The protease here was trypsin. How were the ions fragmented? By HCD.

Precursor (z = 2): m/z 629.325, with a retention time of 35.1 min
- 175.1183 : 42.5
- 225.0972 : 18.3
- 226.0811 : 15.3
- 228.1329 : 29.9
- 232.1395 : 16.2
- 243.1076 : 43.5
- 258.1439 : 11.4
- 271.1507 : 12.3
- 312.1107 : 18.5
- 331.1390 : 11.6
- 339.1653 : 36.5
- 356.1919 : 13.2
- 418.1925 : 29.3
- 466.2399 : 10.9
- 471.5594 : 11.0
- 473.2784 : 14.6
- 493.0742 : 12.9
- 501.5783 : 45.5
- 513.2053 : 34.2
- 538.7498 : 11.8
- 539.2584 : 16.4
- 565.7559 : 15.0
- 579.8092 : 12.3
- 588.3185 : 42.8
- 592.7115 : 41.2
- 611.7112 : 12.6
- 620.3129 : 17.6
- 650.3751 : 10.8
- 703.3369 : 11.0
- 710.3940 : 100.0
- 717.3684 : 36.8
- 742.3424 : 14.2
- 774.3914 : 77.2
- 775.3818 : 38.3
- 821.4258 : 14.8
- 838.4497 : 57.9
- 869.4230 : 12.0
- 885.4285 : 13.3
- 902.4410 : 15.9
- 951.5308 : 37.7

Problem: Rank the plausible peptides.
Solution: QNLQGPM[Oxidation]LQGR
P(correct): 99%

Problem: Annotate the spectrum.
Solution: 175.1183 (y(1)) | 225.0972 (b(2)-18) | 226.0811 (b(2)-17) | 232.1395 (y(2)) | 243.1076 (b(2)) | 339.1653 (b(3)-17) | 356.1919 (b(3)) | 466.2399 (b(4)-18) | 473.2784 (y(4)) | 620.3129 (y(5)) | 710.3940 (y(7)-64) | 717.3684 (y(6)) | 774.3914 (y(7)) | 838.4497 (y(8)-64) | 885.4285 (y(8)-17) | 902.4410 (y(8)) | 951.5308 (y(9)-64)

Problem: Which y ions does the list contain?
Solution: y1, y2, y4, y5, y6, y7 and y8.

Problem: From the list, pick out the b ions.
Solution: b2 and b3.

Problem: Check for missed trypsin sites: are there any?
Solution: No missed sites.

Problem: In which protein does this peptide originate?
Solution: Integrin alpha-L (ITGAL, P20701), residues 134 to 144.